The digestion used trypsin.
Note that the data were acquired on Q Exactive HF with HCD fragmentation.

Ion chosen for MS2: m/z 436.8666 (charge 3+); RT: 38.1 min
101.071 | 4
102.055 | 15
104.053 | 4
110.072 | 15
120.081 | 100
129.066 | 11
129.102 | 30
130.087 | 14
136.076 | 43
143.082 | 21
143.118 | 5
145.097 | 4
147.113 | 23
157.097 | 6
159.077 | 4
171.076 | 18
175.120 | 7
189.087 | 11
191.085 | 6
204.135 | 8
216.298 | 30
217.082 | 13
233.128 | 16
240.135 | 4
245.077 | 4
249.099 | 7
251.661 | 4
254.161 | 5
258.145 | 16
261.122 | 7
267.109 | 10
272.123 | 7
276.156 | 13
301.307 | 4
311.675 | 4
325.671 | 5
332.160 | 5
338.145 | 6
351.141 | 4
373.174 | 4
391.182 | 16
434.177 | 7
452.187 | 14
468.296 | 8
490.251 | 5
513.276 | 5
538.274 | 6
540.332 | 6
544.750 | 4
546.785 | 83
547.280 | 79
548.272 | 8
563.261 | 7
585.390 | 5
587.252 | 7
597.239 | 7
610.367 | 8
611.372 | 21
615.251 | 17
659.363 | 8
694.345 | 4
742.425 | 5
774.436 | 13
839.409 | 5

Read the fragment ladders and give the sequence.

The precursor is at m/z 436.8666, its charge is 3+, and its neutral mass is 1307.578 Da.

The y series is read from the C-terminus and starts from water plus a proton (19.018):
y1 147.113: +128.095 = K
y2 276.156: +129.043 = E
y3 391.182: +115.026 = D
y4 490.251: +99.069 = V
y5 547.280: +57.029 = G
y6 694.345: +147.065 = F
Delta mass, final y ion to intact peptide (MH+): 614.24 = a gap, not read here

b series (read from the N-terminus; start 1.007, a proton):
b2 267.109: +266.102 = possibly E + H (order not shown)
b3 338.145: +71.036 = A
b4 452.187: +114.042 = N
b5 615.251: +163.064 = Y

These singly charged ions give only part of the sequence: {266.102}ANYFGVDEK.

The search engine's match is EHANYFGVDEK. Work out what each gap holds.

- EH: calculated 266.102, observed 266.102
Total: 1307.578 Da calculated, 1307.578 Da from the precursor.

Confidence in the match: very high
Explained peaks: Imm-F = 120.081, y5 = 547.280, Imm-Y = 136.076, y1-H2O = 129.102, y1 = 147.113, b5 = 615.251, y2-H2O = 258.145, y3 = 391.182, a1 = 102.055, Imm-H = 110.072, y1-NH3 = 130.087, b4 = 452.187, y2 = 276.156, internal DE-CO = 217.082, b2 = 267.109, b2-H2O = 249.099, b4-H2O = 434.177, internal GVD = 272.123, b5-H2O = 597.239, b3 = 338.145, internal GV = 157.097, y4 = 490.251, internal DE = 245.077, y3-H2O = 373.174, y6 = 694.345